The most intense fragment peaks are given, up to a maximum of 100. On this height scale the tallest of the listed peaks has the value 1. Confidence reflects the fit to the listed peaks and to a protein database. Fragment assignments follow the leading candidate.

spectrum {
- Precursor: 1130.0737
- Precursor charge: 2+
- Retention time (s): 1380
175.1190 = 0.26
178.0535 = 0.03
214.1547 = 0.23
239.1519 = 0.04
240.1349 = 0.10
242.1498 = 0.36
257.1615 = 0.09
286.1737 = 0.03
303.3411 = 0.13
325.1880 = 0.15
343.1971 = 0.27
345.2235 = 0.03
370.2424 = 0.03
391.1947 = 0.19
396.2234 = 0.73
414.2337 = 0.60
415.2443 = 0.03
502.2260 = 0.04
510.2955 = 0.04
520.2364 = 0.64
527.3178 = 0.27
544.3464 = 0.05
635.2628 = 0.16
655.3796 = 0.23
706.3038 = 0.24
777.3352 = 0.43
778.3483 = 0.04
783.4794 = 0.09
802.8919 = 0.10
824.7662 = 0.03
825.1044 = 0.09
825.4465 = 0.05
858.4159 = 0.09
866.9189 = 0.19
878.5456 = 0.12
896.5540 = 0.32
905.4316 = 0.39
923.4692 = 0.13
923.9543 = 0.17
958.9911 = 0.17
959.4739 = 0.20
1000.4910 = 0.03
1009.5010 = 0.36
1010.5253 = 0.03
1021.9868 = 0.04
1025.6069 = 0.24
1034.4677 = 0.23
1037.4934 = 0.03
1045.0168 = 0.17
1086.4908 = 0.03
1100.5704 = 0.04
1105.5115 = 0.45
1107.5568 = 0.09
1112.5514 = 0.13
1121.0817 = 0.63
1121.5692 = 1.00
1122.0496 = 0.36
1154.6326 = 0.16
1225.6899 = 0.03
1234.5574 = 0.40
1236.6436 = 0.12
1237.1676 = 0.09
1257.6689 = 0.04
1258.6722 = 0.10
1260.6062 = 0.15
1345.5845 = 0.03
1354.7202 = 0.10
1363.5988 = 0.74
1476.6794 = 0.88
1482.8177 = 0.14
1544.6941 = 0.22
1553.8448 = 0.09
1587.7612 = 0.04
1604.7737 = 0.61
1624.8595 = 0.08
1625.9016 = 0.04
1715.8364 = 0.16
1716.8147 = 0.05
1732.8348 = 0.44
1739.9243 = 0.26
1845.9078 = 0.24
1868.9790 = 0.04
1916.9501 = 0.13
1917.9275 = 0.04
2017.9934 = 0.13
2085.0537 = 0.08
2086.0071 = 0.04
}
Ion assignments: 175.1190: y1 | 214.1547: a2 | 242.1498: b2 | 257.1615: int(QK) | 286.1737: int(TAL) | 325.1880: b3-18 | 343.1971: b3 | 370.2424: int(LQK) | 391.1947: y3 | 396.2234: b4-18 | 414.2337: b4 | 502.2260: y4-18 | 520.2364: y4 | 527.3178: b5 | 635.2628: y5 | 655.3796: b6 | 706.3038: y6 | 777.3352: y7 | 783.4794: b7 | 802.8919: y14^2 | 858.4159: y15-17^2 | 866.9189: y15^2 | 878.5456: b8-18 | 896.5540: b8 | 905.4316: y8 | 923.4692: y16^2 | 958.9911: y17^2 | 1000.4910: y18-18^2 | 1009.5010: y18^2 | 1025.6069: b9 | 1034.4677: y9 | 1045.0168: y19^2 | 1105.5115: y10 | 1121.0817: prec-18^2 | 1121.5692: prec-17^2 | 1154.6326: b10 | 1225.6899: b11 | 1234.5574: y11 | 1345.5845: y12-18 | 1354.7202: b12 | 1363.5988: y12 | 1476.6794: y13 | 1482.8177: b13 | 1553.8448: b14 | 1587.7612: y14-17 | 1604.7737: y14 | 1732.8348: y15 | 1739.9243: b16 | 1845.9078: y16 | 1868.9790: b17 | 1916.9501: y17 | 2017.9934: y18 | 2085.0537: b19
Peptide: [+57.0215]-LATALQKLEEAEKAADESER
Estimated confidence: 80%
Runners-up: another sequence or form [20%]

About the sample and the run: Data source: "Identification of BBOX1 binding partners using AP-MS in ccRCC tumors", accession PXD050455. The biological material was derived from Homo sapiens. Sample details: material: cell-derived xenograft tumor; extract: HA-agarose immunoprecipitate, tryptic digest. Proteolysis was carried out with trypsin. Spectra were recorded on Q Exactive HF using HCD fragmentation.